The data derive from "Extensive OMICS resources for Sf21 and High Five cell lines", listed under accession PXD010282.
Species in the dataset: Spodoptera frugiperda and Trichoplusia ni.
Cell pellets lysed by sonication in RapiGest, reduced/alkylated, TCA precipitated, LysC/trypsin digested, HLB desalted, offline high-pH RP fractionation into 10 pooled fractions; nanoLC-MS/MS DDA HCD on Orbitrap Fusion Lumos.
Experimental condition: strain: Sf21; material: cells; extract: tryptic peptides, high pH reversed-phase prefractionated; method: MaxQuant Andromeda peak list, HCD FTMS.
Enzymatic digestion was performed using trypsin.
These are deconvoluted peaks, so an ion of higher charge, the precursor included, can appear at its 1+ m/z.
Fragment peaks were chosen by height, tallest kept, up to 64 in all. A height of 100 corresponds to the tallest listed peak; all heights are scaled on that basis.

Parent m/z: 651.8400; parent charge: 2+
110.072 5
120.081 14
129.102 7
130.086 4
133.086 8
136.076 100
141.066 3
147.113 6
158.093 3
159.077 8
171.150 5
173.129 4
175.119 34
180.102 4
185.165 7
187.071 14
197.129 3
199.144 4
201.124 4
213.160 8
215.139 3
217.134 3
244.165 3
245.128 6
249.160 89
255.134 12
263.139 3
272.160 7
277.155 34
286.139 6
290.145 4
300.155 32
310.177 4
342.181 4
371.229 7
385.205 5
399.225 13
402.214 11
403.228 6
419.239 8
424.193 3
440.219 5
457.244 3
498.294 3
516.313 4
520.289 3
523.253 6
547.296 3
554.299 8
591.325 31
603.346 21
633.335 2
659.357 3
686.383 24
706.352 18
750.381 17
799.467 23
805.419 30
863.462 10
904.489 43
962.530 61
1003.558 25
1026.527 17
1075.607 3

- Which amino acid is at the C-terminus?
  Arginine (R).

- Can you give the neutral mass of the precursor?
  1301.665 Da = 2 × (m/z − 1.00728).

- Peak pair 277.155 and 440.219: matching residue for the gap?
  Gap 163.064: tyrosine (Y), residue mass 163.063.

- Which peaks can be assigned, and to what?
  {"175.119": "y1", "290.145": "y2", "403.228": "y3", "516.313": "y4", "603.346": "y5", "750.381": "y6", "863.462": "y7", "1026.527": "y8", "277.155": "b2", "440.219": "b3", "158.093": "y1-NH3", "686.383": "y6-CH4SO", "799.467": "y7-CH4SO", "962.530": "y8-CH4SO", "1075.607": "y9-CH4SO", "249.160": "a2", "424.193": "internal-YLM(+15.99)", "136.076": "imm Y"}

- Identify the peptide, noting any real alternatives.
  YIYLM(+15.99)SLLDR
P(correct): 99%

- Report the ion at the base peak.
  m/z: 136.076 | Ion: imm Y | Description: the immonium ion of tyrosine

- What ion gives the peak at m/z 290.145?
  The ion y2 gives the peak at m/z 290.145; it corresponds to the last 2 residues (DR), charge 1+.

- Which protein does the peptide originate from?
  Malic enzyme (LOC118269578, A0A9R0D596, Spodoptera frugiperda), residues 157 to 166; number of other genes with the same peptide: 1.